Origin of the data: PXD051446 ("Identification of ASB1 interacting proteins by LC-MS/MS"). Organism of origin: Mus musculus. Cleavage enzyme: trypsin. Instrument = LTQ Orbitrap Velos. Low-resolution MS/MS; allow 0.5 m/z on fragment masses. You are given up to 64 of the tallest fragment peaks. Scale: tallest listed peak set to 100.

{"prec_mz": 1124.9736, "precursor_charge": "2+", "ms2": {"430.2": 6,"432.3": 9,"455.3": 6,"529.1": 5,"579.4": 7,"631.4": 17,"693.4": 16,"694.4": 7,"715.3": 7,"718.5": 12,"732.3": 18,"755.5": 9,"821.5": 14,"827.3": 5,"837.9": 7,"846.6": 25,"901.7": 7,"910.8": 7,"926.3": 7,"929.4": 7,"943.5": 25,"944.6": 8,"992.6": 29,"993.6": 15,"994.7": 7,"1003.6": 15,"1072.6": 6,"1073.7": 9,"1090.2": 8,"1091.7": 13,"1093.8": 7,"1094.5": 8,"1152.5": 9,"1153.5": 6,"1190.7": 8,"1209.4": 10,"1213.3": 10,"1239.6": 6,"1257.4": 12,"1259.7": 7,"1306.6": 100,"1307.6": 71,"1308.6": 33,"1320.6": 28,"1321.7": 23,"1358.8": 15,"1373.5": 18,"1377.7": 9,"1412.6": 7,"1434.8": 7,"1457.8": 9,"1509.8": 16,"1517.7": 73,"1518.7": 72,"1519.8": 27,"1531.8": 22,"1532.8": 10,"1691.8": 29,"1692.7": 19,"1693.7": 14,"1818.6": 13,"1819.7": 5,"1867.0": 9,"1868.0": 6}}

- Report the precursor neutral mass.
  2247.933 Da, i.e. (m/z − 1.00728) × 2.

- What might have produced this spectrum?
  * AGDWQC[Propionamide]PNPGC[Carbamidomethyl]GNQNFAWR: 90%

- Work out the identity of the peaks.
  432.3 y3 | 579.4 y4 | 693.4 y5 | 821.5 y6 | 992.6 y8 | 1152.5 y9 | 1306.6 y11 | 1517.7 y13 | 1691.8 y14 | 846.6 y14++ | 1003.6 y16++ | 430.2 b4 | 732.3 b6 | 943.5 b8 | 1257.4 b11 | 715.3 b6-NH3 | 926.3 b8-NH3 | 1239.6 b11-H2O | 694.4 y5 isotope | 944.6 b8 isotope | 993.6 y8 isotope | 1153.5 y9 isotope | 1307.6 y11 isotope | 1518.7 y13 isotope | 1692.7 y14 isotope

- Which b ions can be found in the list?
  b4, b6, b8 and b11.